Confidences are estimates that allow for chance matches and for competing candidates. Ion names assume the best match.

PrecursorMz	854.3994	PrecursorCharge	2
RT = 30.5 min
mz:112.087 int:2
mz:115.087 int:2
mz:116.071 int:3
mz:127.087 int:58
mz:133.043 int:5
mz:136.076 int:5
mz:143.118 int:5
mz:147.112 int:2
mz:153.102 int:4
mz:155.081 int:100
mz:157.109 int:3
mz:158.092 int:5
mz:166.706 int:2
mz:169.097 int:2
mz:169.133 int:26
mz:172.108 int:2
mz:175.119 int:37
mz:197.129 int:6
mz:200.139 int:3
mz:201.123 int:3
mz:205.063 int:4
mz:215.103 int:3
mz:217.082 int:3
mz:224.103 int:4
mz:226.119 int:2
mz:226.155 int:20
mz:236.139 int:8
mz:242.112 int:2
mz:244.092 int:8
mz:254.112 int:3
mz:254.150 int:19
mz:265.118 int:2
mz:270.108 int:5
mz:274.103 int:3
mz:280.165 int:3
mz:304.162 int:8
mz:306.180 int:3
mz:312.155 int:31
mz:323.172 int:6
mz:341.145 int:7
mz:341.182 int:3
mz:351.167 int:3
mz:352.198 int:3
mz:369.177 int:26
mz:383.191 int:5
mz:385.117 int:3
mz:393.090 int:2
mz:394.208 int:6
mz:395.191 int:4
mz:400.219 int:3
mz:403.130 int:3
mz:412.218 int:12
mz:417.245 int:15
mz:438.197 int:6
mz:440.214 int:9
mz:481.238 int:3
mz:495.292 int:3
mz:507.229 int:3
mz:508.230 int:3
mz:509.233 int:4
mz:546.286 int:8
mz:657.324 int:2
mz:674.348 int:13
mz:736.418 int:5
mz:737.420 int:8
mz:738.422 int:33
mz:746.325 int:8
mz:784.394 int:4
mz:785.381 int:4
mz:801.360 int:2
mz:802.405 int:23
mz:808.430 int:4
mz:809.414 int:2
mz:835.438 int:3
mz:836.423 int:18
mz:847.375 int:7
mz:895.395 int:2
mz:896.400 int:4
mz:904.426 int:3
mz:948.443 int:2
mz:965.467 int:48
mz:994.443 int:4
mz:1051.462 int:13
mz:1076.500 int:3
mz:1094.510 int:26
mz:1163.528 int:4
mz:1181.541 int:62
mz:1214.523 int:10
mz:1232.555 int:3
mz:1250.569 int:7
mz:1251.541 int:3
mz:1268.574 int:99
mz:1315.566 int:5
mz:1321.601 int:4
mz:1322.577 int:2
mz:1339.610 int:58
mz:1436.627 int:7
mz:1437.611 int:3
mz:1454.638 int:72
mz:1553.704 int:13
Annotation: 175.119 y1 | 304.162 y2 | 417.245 y3 | 546.286 y4 | 674.348 y5 | 802.405 y6 | 965.467 y7 | 1094.510 y8 | 1181.541 y9 | 1268.574 y10 | 1339.610 y11 | 1454.638 y12 | 1553.704 y13 | 155.081 b2 | 254.150 b3 | 369.177 b4 | 440.214 b5 | 157.109 y1-H2O | 158.092 y1-NH3 | 400.219 y3-NH3 | 657.324 y5-NH3 | 784.394 y6-H2O | 785.381 y6-NH3 | 948.443 y7-NH3 | 1076.500 y8-H2O | 1163.528 y9-H2O | 1250.569 y10-H2O | 1251.541 y10-NH3 | 1321.601 y11-H2O | 1322.577 y11-NH3 | 1436.627 y12-H2O | 1437.611 y12-NH3 | 236.139 b3-H2O | 351.167 b4-H2O | 509.233 b6-H2O | 127.087 a2 | 226.155 a3 | 341.182 a4 | 412.218 a5 | 169.133 int. PV-CO | 197.129 int. PV | 215.103 int. VD | 217.082 int. SE | 274.103 int. DAS | 312.155 int. PVD | 383.191 int. PVDA | 112.087 immonium R-NH3 | 136.076 immonium Y
Candidates:
1. GPVDASSEYQQELER	0.99
Mods: none; Formula: C71H110N20O29; Calculated monoisotopic mass: 1706.7748 Da; Source protein: ATP synthase peripheral stalk subunit F6, mitochondrial (ATP5PF, P18859); Location: 59-73; Measured neutral mass: 1706.784 Da; Residues the ladder does not order: G1-P2

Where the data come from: The sample was sourced from Homo sapiens. The sample: clinical group: histologically normal; time: adult; material: heart; extract: basic reversed-phase peptide fractionation; method: basic reversed-phase fractionation, LTQ Orbitrap Velos; fraction: 01. For these spectra the fragmentation method was HCD.